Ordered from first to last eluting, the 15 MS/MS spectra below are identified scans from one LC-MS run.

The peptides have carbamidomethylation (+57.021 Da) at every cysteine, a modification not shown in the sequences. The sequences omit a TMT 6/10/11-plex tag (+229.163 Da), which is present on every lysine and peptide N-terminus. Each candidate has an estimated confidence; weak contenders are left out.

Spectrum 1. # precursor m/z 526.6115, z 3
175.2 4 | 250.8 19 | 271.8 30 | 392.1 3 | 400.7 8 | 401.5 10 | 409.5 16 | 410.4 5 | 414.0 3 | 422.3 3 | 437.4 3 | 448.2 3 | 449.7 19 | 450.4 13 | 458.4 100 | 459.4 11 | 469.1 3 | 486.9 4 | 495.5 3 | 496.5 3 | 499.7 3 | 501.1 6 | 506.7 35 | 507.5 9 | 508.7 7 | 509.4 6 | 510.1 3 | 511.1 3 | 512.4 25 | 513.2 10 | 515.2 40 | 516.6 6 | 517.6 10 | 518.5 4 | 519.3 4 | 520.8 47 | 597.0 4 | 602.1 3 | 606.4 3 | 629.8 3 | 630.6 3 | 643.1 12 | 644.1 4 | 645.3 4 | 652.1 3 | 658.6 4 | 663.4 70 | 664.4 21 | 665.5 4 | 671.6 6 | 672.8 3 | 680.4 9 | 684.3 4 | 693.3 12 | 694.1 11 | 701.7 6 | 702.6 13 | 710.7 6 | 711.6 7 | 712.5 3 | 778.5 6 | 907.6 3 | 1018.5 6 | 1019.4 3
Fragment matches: y1 = 175.2 | y4 = 448.2 | y6 = 606.4 | y7 = 663.4 | y8 = 778.5 | y9 = 907.6 | y11^2+ = 597.0 | b2^2+ = 271.8 | b3 = 671.6 | b5^2+ = 458.4 | b6^2+ = 486.9 | b11^2+ = 702.6 | b10-H2O^2+ = 643.1 | b11-H2O^2+ = 693.3 | precursor-H2O^3+ = 520.8 | y7 iso1 = 664.4 | b3 iso1 = 672.8
Interpretation: RREEDGSAATTR
Probability correct: 99%
Elemental formula: C59[13C]4H109N22[15N]O24
Explained intensity: 48%
Backbone bonds with an ion: 8 of 11
Observed mass: 1576.813 Da
Order not shown by the fragments: S7-A8, A9-T11

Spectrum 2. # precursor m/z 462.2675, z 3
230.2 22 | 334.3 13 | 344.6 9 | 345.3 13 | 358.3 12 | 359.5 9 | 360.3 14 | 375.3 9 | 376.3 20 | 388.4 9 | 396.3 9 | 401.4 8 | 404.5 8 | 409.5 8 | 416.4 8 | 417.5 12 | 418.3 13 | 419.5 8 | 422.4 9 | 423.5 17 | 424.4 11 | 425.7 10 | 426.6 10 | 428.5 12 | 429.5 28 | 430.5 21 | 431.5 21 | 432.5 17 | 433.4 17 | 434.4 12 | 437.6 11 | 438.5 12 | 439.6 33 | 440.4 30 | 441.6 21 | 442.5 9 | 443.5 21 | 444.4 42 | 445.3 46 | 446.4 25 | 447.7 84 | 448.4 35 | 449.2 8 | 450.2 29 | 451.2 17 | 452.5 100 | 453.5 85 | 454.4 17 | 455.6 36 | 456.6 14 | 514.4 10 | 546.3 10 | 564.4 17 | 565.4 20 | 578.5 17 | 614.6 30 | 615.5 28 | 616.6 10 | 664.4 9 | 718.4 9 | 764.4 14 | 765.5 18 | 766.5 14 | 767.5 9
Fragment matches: y1 = 376.3 | y3 = 564.4 | y5 = 718.4 | b5 = 764.4 | b7^2+ = 439.6
Interpretation: HSGRPGGMK
Probability correct: 90%
Elemental formula: C53[13C]8H103N17[15N]2O15S
Explained intensity: 7%
Backbone bonds with an ion: 5 of 8
Protein match: Large ribosomal subunit protein uL13 (rplM, Q31L33)
Observed mass: 1383.781 Da
Order not shown by the fragments: H1-R4

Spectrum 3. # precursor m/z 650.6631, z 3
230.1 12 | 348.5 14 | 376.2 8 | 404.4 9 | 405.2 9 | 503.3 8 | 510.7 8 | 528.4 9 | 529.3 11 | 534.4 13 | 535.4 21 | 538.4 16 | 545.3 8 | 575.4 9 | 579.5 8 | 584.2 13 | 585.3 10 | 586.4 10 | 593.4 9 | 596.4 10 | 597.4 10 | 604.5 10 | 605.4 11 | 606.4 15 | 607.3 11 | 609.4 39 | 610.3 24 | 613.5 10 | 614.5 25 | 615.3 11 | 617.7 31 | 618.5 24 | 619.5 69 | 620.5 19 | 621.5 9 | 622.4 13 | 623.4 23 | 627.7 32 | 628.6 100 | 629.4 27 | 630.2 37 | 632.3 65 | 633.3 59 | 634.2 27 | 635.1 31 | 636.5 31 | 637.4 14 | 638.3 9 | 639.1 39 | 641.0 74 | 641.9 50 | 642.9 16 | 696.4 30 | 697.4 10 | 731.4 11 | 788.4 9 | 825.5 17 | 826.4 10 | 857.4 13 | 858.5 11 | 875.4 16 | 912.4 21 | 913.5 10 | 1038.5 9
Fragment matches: y5 = 609.4 | y6 = 696.4 | y7 = 825.5 | y8 = 912.4 | y9^2+ = 538.4 | b3 = 529.3 | b5 = 731.4 | b6 = 788.4 | b7 = 875.4 | b8 = 1038.5 | b10^2+ = 627.7 | b7-H2O = 857.4 | y6 iso1 = 697.4 | y7 iso1 = 826.4 | y8 iso1 = 913.5
Interpretation: VAETTGSYSESPSHLR
Probability correct: 99%
Elemental formula: C80[13C]4H133N22[15N]O30
Explained intensity: 19%
Backbone bonds with an ion: 8 of 15
Protein match: DNA mismatch repair protein MutL (Synpcc7942_1780, Q31MA9)
Observed mass: 1948.967 Da
Order not shown by the fragments: V1-E3, P12-R16

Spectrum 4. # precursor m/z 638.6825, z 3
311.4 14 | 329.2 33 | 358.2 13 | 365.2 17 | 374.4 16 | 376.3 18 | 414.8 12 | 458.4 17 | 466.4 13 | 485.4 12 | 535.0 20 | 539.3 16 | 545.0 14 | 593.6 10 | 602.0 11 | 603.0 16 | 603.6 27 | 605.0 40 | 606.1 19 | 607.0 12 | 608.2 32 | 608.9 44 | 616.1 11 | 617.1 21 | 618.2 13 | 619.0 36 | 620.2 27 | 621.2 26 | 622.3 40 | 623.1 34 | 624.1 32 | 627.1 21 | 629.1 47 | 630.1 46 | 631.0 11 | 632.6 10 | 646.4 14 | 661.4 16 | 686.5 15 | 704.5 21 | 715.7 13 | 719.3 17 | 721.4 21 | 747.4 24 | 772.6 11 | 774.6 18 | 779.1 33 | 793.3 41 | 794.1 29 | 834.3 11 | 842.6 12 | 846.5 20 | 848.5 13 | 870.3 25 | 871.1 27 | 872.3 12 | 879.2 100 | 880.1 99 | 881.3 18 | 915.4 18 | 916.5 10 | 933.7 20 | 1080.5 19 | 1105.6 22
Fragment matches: y3 = 329.2 | y4 = 485.4 | y5 = 622.3 | y6 = 721.4 | y9^2+ = 535.0 | y13^2+ = 779.1 | b1 = 358.2 | b3 = 646.4 | b4 = 747.4 | b5 = 846.5 | b6 = 933.7 | b7 = 1080.5 | b10^2+ = 715.7 | b11^2+ = 793.3
Interpretation: QCQTVSFIVHRPGR
Probability correct: 99%
Elemental formula: C80[13C]4H137N26[15N]O22S
Explained intensity: 21%
Backbone bonds with an ion: 10 of 13
Protein match: Ribulose bisphosphate carboxylase small subunit (cbbS, Q31NB2)
Observed mass: 1913.026 Da
Order not shown by the fragments: C2-Q3, P12-R14

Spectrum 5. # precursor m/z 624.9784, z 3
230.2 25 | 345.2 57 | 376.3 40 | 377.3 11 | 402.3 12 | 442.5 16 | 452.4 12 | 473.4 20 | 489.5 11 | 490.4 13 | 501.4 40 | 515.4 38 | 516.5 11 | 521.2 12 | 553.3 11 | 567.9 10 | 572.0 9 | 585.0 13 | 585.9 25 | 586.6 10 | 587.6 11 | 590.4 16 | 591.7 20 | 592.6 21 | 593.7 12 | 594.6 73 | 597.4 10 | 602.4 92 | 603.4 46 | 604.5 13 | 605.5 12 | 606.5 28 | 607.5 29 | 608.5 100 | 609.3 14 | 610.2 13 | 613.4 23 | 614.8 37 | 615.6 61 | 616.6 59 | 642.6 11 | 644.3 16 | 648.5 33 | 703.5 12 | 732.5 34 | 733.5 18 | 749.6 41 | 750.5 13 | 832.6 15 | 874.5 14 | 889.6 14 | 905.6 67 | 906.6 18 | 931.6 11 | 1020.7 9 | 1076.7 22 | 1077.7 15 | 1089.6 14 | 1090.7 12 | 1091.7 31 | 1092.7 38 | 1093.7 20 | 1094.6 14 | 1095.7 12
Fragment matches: y4 = 590.4 | y5 = 703.5 | y6 = 832.6 | y7 = 889.6 | b5^2+ = 442.5 | b7^2+ = 521.2 | b8^2+ = 585.9 | b9^2+ = 642.6 | b2 or y9^2+ = 553.3
Interpretation: WHQSDTGELTWQR
Probability correct: 90%
Elemental formula: C80[13C]4H122N23[15N]O25
Explained intensity: 8%
Backbone bonds with an ion: 5 of 12
Observed mass: 1871.913 Da
Order not shown by the fragments: W1-D5, T10-R13

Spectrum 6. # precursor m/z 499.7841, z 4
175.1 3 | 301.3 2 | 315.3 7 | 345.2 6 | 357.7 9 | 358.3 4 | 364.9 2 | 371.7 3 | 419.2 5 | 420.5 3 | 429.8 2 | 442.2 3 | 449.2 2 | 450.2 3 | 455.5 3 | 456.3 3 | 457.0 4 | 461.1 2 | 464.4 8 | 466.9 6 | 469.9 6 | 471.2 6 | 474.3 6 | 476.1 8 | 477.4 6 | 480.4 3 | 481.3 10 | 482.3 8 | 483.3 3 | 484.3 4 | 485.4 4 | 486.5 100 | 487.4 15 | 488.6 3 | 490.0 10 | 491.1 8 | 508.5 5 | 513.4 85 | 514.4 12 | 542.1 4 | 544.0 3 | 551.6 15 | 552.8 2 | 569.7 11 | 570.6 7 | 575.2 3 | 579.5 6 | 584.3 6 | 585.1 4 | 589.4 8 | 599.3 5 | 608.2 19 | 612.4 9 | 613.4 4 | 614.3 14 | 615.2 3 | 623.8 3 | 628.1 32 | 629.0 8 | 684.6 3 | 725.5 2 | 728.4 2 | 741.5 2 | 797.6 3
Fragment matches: y1 = 175.1 | y3 = 345.2 | y4 = 474.3 | y5 = 589.4 | y8^2+ = 486.5 | y11^2+ = 628.1 | b7^2+ = 513.4 | b8^2+ = 569.7 | b12^3+ = 551.6 | b14^3+ = 608.2 | b3-NH3 = 612.4 | b3-NH3 iso1 = 613.4
Interpretation: RENLPADLIRDEVAR
Probability correct: 99%
Elemental formula: C82[13C]4H147N26[15N]O27
Explained intensity: 53%
Backbone bonds with an ion: 7 of 14
Observed mass: 1995.107 Da
Order not shown by the fragments: R1-L4, P5-D7, I9-R10, V13-A14

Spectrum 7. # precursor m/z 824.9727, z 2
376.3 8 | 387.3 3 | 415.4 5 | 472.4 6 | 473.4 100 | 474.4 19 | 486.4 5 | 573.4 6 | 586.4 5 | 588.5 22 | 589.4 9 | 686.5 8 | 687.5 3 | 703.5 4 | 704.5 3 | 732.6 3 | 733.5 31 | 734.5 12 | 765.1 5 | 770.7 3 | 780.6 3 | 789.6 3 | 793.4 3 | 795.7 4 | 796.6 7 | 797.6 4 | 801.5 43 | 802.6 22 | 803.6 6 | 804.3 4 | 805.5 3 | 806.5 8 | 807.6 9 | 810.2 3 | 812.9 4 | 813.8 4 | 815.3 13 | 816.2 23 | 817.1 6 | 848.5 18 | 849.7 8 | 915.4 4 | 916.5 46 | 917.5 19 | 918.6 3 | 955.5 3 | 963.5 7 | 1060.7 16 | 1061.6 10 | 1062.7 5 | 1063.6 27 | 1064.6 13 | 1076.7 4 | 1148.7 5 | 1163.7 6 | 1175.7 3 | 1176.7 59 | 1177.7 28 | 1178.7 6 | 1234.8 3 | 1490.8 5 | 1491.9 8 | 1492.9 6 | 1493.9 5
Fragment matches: y1 = 376.3 | y2 = 473.4 | y3 = 586.4 | y4 = 733.5 | y5 = 848.5 | y6 = 963.5 | y7 = 1076.7 | y8 = 1163.7 | y9 = 1234.8 | b2 = 415.4 | b3 = 486.4 | b4 = 573.4 | b5 = 686.5 | b6 = 801.5 | b7 = 916.5 | b8 = 1063.6 | b9 = 1176.7 | a2 = 387.3 | a9 = 1148.7 | precursor-H2O^2+ = 816.2 | y2 iso1 = 474.4 | b5 iso1 = 687.5 | y4 iso1 = 734.5 | b6 iso1 = 802.6 | y5 iso1 = 849.7 | b7 iso1 = 917.5 | b8 iso1 = 1064.6 | b9 iso1 = 1177.7
Interpretation: GQASLDDFIPK
Probability correct: 99%
Elemental formula: C69[13C]8H123N15[15N]2O22
Explained intensity: 72%
Backbone bonds with an ion: 9 of 10
Observed mass: 1647.931 Da
Order not shown by the fragments: G1-Q2

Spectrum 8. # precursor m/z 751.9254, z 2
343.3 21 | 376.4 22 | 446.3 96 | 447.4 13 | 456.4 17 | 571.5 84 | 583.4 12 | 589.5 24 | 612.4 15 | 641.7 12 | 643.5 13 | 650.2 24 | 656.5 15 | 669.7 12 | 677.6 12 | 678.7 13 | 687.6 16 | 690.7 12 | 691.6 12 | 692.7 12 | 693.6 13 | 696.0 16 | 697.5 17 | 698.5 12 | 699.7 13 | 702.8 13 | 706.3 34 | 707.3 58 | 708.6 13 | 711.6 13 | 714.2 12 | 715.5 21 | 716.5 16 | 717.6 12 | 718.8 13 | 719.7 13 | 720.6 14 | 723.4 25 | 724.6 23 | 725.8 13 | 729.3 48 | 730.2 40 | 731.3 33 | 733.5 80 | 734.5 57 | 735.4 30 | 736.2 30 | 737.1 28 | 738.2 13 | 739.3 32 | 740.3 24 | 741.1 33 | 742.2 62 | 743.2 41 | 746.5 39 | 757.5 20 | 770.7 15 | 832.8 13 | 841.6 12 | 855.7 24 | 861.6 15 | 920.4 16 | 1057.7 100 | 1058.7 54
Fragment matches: y5 = 583.4 | y6 = 746.5 | y7 = 861.6 | y9 = 1057.7 | b2 = 446.3 | b5 = 757.5 | b6 = 920.4 | b2 iso1 = 447.4 | y9 iso1 = 1058.7
Interpretation: TDPVDYLVVPR
Probability correct: 90%
Elemental formula: C66[13C]4H112N15[15N]O20
Explained intensity: 22%
Backbone bonds with an ion: 4 of 10
Protein match: ABC transporter permease (Synpcc7942_0378, Q31RA9)
Observed mass: 1501.836 Da
Order not shown by the fragments: T1-D2, P3-V4, L7-R11

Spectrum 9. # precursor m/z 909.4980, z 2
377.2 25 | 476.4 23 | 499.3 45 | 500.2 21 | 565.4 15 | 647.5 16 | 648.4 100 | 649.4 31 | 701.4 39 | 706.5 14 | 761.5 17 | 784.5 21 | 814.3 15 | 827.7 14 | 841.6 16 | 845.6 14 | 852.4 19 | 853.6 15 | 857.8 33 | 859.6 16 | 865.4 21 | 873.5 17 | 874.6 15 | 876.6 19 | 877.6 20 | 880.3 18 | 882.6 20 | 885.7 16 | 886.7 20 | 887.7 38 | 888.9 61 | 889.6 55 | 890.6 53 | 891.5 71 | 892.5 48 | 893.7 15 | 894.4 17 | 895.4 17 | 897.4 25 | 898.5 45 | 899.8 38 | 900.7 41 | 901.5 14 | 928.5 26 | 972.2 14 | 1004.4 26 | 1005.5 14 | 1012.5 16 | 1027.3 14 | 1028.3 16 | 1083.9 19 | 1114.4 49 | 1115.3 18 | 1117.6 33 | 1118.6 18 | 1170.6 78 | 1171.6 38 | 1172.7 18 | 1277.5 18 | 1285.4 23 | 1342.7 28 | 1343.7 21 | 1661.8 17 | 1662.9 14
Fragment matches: y6 = 701.4 | y8 = 928.5 | y10 = 1170.6 | y12 = 1342.7 | b1 = 377.2 | b2 = 476.4 | b4 = 648.4 | b5 = 761.5 | b7 = 1004.4 | b8 = 1117.6 | b6-NH3 = 873.5 | precursor-H2O^2+ = 900.7 | b4 iso1 = 649.4 | b7 iso1 = 1005.5 | b8 iso1 = 1118.6 | y10 iso1 = 1171.6 | y12 iso1 = 1343.7
Interpretation: FVGDLENLPTSLQR
Probability correct: 99%
Elemental formula: C78[13C]4H133N20[15N]O25
Explained intensity: 33%
Backbone bonds with an ion: 7 of 13
Protein match: Isoprenyl transferase (Synpcc7942_0264, Q31RM3)
Observed mass: 1816.981 Da
Order not shown by the fragments: G3-D4, P9-R14

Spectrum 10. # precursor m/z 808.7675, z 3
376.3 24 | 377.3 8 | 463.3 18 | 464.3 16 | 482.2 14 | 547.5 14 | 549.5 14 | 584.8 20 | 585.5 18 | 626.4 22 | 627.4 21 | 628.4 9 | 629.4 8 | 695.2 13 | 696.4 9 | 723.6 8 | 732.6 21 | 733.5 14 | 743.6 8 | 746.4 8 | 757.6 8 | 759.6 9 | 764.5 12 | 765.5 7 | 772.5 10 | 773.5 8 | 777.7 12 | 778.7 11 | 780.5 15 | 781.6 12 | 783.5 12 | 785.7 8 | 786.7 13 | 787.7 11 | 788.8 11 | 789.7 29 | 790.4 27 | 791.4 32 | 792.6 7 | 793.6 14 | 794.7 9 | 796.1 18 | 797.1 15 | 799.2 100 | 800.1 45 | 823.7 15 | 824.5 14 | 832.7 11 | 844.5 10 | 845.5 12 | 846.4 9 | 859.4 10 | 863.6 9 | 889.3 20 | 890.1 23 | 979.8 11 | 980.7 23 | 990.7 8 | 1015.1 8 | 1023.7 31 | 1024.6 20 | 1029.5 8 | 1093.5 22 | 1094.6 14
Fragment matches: y7 = 746.4 | y8 = 859.4 | y10 = 1093.5 | b7^2+ = 549.5 | b11^2+ = 783.5 | b16-H2O^2+ = 1023.7 | y10^2+ or y5 = 547.5 | y10 iso1 = 1094.6
Interpretation: VLHELFEAYPHLQAVSEGR
Probability correct: 90%
Elemental formula: C108[13C]4H171N28[15N]O31
Explained intensity: 12%
Backbone bonds with an ion: 4 of 18
Protein match: Single-stranded nucleic acid binding R3H (Synpcc7942_1618, Q31MS1)
Observed mass: 2423.281 Da
Order not shown by the fragments: V1-E7, A8-Y9, P10-H11, Q13-R19

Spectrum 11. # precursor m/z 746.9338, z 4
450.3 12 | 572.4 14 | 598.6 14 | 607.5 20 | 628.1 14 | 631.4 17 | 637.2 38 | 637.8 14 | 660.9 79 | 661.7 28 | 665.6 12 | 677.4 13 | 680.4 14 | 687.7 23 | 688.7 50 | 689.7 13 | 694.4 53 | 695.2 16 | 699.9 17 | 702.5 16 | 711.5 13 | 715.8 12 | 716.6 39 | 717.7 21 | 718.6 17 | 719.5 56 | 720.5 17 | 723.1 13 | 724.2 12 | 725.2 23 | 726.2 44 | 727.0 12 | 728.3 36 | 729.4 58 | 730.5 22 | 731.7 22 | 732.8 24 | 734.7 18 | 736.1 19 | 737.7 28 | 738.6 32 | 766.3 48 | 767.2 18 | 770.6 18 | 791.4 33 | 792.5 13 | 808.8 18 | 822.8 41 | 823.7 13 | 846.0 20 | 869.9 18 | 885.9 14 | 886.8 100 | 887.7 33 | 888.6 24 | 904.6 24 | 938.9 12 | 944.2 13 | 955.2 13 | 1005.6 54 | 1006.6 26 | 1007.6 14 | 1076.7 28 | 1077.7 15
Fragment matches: y4 = 450.3 | y6 = 677.4 | y7 = 791.4 | y8 = 904.6 | y9 = 1005.6 | y10 = 1076.7 | y11^2+ = 607.5 | y13^2+ = 728.3 | b9^2+ = 716.6 | b10^2+ = 766.3 | b11^2+ = 822.8 | b12^2+ = 886.8 | b13^2+ = 955.2 | b13^3+ = 637.2 | b14^3+ = 660.9 | y7 iso1 = 792.5 | y9 iso1 = 1006.6 | y10 iso1 = 1077.7
Interpretation: GLFIIDKEGVIQHATINNLAFGR
Probability correct: 99%
Elemental formula: C131[13C]8H224N34[15N]2O36
Explained intensity: 39%
Backbone bonds with an ion: 10 of 22
Observed mass: 2983.706 Da
Order not shown by the fragments: G1-G9, N18-L19, A20-R23

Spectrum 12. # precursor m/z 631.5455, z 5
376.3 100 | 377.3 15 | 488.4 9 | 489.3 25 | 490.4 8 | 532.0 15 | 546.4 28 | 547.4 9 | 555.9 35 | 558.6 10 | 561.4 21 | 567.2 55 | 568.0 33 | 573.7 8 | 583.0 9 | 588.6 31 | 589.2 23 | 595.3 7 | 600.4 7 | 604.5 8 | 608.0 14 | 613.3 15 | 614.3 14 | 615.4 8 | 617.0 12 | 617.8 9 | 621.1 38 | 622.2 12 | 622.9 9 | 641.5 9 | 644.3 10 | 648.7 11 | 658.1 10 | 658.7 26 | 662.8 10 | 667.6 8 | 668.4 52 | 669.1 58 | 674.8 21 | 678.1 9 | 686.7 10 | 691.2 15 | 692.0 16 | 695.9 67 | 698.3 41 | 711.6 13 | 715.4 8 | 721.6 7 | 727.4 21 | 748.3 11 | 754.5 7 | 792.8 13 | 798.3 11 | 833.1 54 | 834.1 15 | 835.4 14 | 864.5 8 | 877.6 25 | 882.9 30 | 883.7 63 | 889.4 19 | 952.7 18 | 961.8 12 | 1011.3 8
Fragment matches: y1 = 376.3 | y2 = 489.3 | y3 = 546.4 | y7^2+ = 488.4 | y8^2+ = 532.0 | y9^2+ = 567.2 | y10^2+ = 617.0 | y11^2+ = 667.6 | y12^2+ = 695.9 | b9^2+ = 711.6 | b11^2+ = 833.1 | b12^2+ = 882.9 | b14^2+ = 961.8 | b15^2+ = 1011.3 | b3-NH3 = 595.3 | y1 iso1 = 377.3 | y2 iso1 = 490.4 | y3 iso1 = 547.4
Interpretation: ILRPESYWFNEVGTVASVDQSGIK
Probability correct: 90%
Elemental formula: C138[13C]8H227N33[15N]2O42
Explained intensity: 36%
Backbone bonds with an ion: 11 of 23
Protein match: Photosystem I reaction center subunit IV (psaE, Q31NL7)
Observed mass: 3152.691 Da
Order not shown by the fragments: I1-F9, N10-E11, V18-S21

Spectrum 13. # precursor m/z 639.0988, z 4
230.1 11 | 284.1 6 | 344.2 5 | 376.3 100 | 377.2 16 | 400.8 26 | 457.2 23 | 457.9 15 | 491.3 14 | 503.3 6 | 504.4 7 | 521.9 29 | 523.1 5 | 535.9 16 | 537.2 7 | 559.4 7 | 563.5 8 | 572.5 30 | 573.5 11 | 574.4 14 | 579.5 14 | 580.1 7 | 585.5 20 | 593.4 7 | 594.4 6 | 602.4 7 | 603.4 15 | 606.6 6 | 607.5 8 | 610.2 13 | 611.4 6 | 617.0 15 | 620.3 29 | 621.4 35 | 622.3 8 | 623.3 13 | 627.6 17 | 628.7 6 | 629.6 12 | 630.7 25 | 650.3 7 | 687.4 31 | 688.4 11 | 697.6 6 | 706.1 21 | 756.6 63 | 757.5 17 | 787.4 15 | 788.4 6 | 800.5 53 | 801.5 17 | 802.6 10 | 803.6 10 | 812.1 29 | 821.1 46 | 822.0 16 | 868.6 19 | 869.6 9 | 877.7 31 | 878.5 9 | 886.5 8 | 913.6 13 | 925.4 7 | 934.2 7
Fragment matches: y5 = 650.3 | y6 = 787.4 | y7 = 886.5 | y9^2+ = 535.9 | y10^2+ = 593.4 | y12^2+ = 706.1 | y13^2+ = 756.6 | y14^2+ = 821.1 | y15^2+ = 877.7 | y16^2+ = 934.2 | y16^3+ = 623.3 | b3 = 574.4 | b4 = 687.4 | b5 = 800.5 | b6 = 913.6 | b8^2+ = 572.5 | b4 iso1 = 688.4 | y6 iso1 = 788.4 | b5 iso1 = 801.5
Interpretation: LCALLLETQPDAIVHFAEQR
Probability correct: 99%
Elemental formula: C111[13C]4H186N29[15N]O33S
Explained intensity: 38%
Backbone bonds with an ion: 11 of 19
Protein match: SqdB (sqdB, Q54734)
Observed mass: 2552.366 Da
Order not shown by the fragments: L1-A3, Q9-P10, A12-I13, F16-R20

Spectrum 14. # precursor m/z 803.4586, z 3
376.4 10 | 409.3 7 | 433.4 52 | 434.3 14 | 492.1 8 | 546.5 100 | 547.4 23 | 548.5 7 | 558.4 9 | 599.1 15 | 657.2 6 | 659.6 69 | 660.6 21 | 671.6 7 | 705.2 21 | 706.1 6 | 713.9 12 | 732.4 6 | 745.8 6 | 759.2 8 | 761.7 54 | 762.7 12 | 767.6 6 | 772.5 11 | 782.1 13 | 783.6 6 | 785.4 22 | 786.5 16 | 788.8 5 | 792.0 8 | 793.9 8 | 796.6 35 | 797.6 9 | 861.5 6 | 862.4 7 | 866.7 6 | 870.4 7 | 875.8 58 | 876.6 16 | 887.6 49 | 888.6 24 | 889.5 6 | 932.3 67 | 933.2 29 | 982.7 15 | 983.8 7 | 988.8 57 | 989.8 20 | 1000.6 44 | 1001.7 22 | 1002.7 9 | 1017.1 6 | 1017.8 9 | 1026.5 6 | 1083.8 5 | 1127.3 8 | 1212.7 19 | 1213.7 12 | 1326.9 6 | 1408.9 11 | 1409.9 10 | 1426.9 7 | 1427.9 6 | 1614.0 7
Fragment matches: y1 = 376.4 | y2 = 433.4 | y3 = 546.5 | y4 = 659.6 | y5 = 796.6 | y6 = 982.7 | y7 = 1083.8 | y8^2+ = 599.1 | y10 = 1408.9 | y11^2+ = 761.7 | b3 = 558.4 | b4 = 671.6 | b5 = 772.5 | b6 = 887.6 | b7 = 1000.6 | b9 = 1212.7 | b11 = 1426.9 | b11^2+ = 713.9 | b13^2+ = 875.8 | b14^2+ = 932.3 | b15^2+ = 988.8 | b13-H2O^2+ = 866.7 | y10^2+ or b11-H2O^2+ = 705.2 | y2 iso1 = 434.3 | y3 iso1 = 547.4 | y4 iso1 = 660.6 | y5 iso1 = 797.6 | b6 iso1 = 888.6 | y6 iso1 = 983.8 | b7 iso1 = 1001.7 | b9 iso1 = 1213.7 | y10 iso1 = 1409.9 | b11 iso1 = 1427.9
Interpretation: QAELTDLPDLTWHLLGK
Probability correct: 99%
Elemental formula: C105[13C]8H180N24[15N]2O31
Explained intensity: 75%
Backbone bonds with an ion: 13 of 16
Protein match: Pyridoxal phosphate homeostasis protein (Synpcc7942_2060, Q31LH9)
Observed mass: 2407.354 Da
Order not shown by the fragments: Q1-E3, P8-D9

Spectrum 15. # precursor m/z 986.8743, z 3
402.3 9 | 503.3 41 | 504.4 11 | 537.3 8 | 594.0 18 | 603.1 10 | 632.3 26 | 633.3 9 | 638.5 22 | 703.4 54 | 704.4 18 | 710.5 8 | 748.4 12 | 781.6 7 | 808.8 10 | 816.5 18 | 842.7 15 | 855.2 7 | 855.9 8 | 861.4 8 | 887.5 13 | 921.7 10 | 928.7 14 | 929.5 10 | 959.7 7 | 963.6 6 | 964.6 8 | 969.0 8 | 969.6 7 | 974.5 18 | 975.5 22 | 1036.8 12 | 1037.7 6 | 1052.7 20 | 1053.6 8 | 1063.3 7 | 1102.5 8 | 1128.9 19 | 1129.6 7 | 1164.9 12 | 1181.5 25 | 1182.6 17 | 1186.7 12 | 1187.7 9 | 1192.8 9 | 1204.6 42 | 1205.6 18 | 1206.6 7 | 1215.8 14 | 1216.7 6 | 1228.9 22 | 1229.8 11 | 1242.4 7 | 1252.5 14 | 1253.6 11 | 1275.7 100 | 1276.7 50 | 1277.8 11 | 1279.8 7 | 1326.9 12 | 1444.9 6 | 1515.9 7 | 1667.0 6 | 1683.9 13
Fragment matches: y3 = 402.3 | y4 = 503.3 | y5 = 632.3 | y6 = 703.4 | y7 = 816.5 | y8 = 887.5 | y9 = 974.5 | y10 = 1102.5 | y11 = 1215.8 | y13 = 1444.9 | y14 = 1515.9 | y16 = 1683.9 | y16^2+ = 842.7 | b6 = 748.4 | b7 = 861.4 | b10 = 1204.6 | b10^2+ = 603.1 | b11 = 1275.7 | b11^2+ = 638.5 | b15^2+ = 808.8 | b19^2+ = 1036.8 | b21^2+ = 1128.9 | b23^2+ = 1228.9 | b10-H2O = 1186.7 | b20-H2O^2+ = 1063.3 | b25-H2O^2+ = 1326.9 | y4 iso1 = 504.4 | y5 iso1 = 633.3 | y6 iso1 = 704.4 | b10-H2O iso1 = 1187.7 | b10 iso1 = 1205.6 | y11 iso1 = 1216.7 | b11 iso1 = 1276.7
Interpretation: YAAAAALETLAPAATQLQSAIAETLNR
Probability correct: 99%
Elemental formula: C127[13C]4H217N34[15N]O42
Explained intensity: 67%
Backbone bonds with an ion: 16 of 26
Observed mass: 2957.601 Da
Order not shown by the fragments: Y1-A6, E8-L10, P12-A13, L25-R27

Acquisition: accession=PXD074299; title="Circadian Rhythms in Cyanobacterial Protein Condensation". The sample originates from Synechococcus elongatus PCC 7942 = FACHB-805. The study asks how the circadian clock controls glycogen metabolism in the cyanobacterium Synechococcus elongatus PCC 7942, focusing on rhythmic condensation of glycogen synthase GlgA. Cells collected at dawn and dusk were separated into insoluble pellet and soluble supernatant fractions, and their proteomes were compared by TMT-labelled quantitative proteomics. Recorded for this sample: strain: PCC 7942; time: dawn; extract: soluble supernatant fraction. The proteins were cleaved with trypsin. How were the spectra acquired? On Orbitrap Fusion Lumos, using CID. Low-resolution MS/MS; allow 0.5 m/z on fragment masses.